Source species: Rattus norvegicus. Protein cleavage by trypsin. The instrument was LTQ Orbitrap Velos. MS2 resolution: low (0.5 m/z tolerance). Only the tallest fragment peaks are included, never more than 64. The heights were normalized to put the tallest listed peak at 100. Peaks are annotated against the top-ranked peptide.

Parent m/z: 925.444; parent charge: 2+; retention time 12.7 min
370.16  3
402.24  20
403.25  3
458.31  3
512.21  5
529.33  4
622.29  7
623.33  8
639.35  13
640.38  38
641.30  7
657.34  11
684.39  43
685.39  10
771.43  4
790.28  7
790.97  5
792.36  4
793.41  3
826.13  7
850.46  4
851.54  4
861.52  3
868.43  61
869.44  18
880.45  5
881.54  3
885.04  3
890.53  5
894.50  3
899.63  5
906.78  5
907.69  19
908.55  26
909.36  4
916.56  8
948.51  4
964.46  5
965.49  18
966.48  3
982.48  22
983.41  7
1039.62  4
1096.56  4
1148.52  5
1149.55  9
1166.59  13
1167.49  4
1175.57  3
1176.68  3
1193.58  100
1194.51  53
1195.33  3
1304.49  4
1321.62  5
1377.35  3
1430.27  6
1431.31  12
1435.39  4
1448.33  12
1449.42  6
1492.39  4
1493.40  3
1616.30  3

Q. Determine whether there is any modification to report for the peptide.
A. No modifications to list.

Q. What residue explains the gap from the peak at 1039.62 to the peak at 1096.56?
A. It works out to 56.94, which fits glycine (G) (residue mass 57.02).

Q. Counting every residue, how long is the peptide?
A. 21 residues.

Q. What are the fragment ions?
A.
- 402.24: y4
- 403.25: y4 iso1
- 512.21: b6-17
- 529.33: b6
- 639.35: b7-18
- 640.38: b7-17
- 641.30: b7-17 iso1
- 657.34: b7
- 684.39: y8
- 685.39: y8 iso1
- 771.43: y9
- 861.52: y20^2+
- 868.43: y10
- 869.44: y10 iso1
- 916.56: p-18^2+
- 965.49: y11-17 or b11-17
- 982.48: y11 or b11
- 1039.62: y12
- 1096.56: y13
- 1148.52: b13-18
- 1149.55: b13-17
- 1166.59: b13
- 1167.49: b13 iso1
- 1175.57: y14-18
- 1193.58: y14
- 1194.51: y14 iso1
- 1321.62: y15

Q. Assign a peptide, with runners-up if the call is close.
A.
- QAASGNQPGGNPSPGGAPASK (confidence 99%)

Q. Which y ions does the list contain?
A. y4, y8, y9, y10, y12, y13, y14, y15 and y20.

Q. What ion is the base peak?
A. m/z 1193.58 = y14; the last 14 residues (PGGNPSPGGAPASK), charge 1+.